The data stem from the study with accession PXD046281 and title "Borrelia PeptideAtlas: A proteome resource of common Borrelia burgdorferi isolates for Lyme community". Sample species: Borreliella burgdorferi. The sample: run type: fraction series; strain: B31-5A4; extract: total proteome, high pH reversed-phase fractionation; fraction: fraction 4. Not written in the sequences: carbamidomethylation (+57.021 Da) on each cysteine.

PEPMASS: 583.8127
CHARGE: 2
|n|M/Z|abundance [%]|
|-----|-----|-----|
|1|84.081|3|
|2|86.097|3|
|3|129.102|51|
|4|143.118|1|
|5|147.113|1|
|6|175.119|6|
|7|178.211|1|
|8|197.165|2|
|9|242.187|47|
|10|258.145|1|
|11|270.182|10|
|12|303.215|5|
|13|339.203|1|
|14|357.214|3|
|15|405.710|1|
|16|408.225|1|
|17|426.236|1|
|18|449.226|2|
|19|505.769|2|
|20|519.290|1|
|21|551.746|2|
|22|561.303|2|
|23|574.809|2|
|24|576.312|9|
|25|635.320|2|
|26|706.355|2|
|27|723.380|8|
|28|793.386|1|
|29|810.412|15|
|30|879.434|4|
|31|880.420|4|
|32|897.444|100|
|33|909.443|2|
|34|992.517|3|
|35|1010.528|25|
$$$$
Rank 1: unassigned
Neutral mass: 1165.611 Da